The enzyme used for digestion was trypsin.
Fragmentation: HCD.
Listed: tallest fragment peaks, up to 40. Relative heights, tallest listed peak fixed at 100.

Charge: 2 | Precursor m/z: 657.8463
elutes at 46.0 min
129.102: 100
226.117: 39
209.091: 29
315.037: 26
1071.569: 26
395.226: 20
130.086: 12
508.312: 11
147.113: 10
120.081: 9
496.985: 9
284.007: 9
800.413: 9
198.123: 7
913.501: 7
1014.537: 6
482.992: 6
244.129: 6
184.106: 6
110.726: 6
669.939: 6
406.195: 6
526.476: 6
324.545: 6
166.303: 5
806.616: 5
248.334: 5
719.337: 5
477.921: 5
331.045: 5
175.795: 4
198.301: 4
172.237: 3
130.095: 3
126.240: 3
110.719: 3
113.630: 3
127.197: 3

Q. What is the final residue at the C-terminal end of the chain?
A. Lysine, symbol K.

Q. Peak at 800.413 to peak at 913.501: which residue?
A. The peaks are 113.088 apart, matching leucine or isoleucine (L/I) with residue mass 113.084.

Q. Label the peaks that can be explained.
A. 120.081 = Imm-F | 129.102 = y1-H2O | 130.086 = y1-NH3 | 147.113 = y1 | 226.117 = b2-H2O | 244.129 = b2 | 395.226 = y3 | 406.195 = internal LYE | 508.312 = y4 | 800.413 = y6 | 913.501 = y7 | 1014.537 = y8 | 1071.569 = y9

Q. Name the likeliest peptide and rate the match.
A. {"DKGTLYELTFK": "high"}

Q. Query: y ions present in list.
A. y1, y3, y4, y6, y7, y8 and y9.